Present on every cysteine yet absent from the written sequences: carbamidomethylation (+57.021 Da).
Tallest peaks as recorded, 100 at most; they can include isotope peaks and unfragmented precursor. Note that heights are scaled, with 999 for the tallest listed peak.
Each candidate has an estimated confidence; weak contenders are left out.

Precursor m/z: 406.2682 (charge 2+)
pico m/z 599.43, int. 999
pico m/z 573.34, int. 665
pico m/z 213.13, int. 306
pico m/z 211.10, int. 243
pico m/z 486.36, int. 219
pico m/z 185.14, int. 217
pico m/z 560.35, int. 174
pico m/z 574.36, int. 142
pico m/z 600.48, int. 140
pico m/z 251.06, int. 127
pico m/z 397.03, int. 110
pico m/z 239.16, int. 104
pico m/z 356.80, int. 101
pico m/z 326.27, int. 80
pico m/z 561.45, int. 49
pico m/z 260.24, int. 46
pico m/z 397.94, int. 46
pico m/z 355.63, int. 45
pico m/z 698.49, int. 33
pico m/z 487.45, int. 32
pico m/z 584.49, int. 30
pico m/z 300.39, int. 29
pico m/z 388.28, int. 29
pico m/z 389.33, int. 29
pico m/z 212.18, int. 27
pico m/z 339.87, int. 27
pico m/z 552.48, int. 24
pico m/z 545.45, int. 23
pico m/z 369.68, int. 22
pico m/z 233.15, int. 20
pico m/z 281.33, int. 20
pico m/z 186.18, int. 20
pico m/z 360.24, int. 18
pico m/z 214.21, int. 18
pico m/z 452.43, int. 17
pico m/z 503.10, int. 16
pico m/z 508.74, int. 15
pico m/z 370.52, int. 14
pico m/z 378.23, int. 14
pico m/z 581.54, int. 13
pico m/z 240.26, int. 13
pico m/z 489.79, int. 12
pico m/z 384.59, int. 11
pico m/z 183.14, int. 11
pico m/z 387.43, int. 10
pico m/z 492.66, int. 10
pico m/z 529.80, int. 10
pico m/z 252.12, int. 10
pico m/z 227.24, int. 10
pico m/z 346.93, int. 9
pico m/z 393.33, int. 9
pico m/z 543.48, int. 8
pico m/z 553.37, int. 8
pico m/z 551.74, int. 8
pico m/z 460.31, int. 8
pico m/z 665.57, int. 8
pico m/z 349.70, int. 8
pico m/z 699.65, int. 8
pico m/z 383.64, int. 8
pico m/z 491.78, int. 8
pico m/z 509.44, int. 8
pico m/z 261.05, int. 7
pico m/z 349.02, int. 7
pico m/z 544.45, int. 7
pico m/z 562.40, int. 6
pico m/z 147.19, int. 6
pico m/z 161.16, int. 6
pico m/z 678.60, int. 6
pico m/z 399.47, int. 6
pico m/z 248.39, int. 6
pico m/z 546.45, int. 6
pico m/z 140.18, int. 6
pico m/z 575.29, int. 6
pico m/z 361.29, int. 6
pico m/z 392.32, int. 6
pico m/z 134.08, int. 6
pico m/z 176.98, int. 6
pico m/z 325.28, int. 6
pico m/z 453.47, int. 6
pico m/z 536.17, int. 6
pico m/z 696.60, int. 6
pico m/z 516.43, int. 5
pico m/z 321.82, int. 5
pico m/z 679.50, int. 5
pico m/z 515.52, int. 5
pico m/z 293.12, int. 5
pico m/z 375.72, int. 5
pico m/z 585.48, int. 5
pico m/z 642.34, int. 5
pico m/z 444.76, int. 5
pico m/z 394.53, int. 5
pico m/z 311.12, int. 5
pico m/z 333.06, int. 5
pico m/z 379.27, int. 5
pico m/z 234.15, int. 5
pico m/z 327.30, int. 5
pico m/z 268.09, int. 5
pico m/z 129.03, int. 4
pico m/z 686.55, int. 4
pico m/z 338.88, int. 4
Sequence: LVLPELK (secure, 98%)
Monoisotopic mass: 810.5215 Da; Intensity explained: 45%; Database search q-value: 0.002; From protein: Glyceraldehyde-3-phosphate dehydrogenase 1 (gapA, P09124); Protein positions: 218-224; Stretches of unproven order: P4-E5, L6-K7
Fragment annotation: a2 (185.14); b2 (213.13); y2 (260.24); y5^2+ (300.39); b3 (326.27); y4 (486.36); y4 isotope (487.45); b5 (552.48); b5 isotope (553.37); y5 (599.43); y5 isotope (600.48); y6 (698.49); y6 isotope (699.65)

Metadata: The sample is from Bacillus subtilis subsp. subtilis str. 168. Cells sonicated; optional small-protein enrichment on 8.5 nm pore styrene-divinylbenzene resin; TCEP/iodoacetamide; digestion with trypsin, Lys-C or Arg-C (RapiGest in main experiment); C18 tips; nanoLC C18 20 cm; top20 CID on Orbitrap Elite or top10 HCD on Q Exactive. Peptides were produced with trypsin as the protease. Peptides were fragmented with CID. Low-resolution MS/MS; allow 0.5 m/z on fragment masses.